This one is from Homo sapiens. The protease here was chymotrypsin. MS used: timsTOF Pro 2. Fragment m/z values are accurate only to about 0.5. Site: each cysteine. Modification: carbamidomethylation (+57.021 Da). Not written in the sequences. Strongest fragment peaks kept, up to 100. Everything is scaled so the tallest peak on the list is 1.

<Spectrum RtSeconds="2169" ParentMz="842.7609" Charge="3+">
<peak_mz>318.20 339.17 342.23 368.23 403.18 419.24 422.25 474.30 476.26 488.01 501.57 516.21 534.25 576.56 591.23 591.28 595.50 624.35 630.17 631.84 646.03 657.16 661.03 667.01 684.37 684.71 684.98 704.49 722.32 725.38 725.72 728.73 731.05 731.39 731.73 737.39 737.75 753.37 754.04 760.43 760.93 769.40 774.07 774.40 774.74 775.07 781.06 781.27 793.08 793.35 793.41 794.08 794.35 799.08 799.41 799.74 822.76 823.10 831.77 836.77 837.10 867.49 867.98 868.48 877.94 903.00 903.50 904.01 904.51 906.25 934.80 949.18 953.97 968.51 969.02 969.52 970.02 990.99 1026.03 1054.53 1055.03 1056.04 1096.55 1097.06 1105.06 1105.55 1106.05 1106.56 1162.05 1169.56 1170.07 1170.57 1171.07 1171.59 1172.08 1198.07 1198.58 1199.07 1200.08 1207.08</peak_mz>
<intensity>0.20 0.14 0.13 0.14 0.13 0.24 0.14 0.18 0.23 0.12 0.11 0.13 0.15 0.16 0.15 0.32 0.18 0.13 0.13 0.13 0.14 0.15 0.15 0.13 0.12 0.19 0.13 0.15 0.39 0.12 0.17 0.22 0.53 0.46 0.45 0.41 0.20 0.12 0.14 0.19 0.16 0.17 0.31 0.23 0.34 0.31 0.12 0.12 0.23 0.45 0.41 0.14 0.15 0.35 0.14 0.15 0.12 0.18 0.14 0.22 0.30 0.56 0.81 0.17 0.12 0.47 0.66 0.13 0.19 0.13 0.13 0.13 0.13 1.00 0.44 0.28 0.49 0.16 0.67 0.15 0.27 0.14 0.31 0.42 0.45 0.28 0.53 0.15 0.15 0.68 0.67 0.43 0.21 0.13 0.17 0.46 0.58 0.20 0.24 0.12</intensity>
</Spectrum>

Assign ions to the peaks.
- 318.20: y3+ +EGL
- 419.24: y4+ +T
- 476.26: y5+ +G
- 591.28: y6+ +D
- 722.32: y7+ +M
- 793.35: y8+ +A
- 906.25: y9+ +I
- 631.84: y12++ +VRT
- 342.23: b3+ +VLE
- 474.30: b9++
- 867.49: b16++
- 903.50: b17++ +A
- 968.51: b18++ +M
- 1026.03: b19++ +D
- 1054.53: b20++ +G
- 1105.06: b21++ +T
- 737.39: b21+++
- 1169.56: b22++ +E
- 1198.58: b23++ +G
- 760.43: b14++ or b7-NH3+
- 837.10: parent-H2O+++

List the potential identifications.
VLEVAQHLGESTVRTIAMDGTEGL, secure

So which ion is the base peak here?
m/z 968.51 is due to b18++, that is, the first 18 residues (VLEVAQHLGESTVRTIAM), charge 2+.

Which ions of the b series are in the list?
b3, b9, b16, b17, b18, b19, b20, b21, b22 and b23.

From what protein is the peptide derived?
ATP synthase F(1) complex subunit beta, mitochondrial (ATP5F1B, P06576), residues 96 to 119.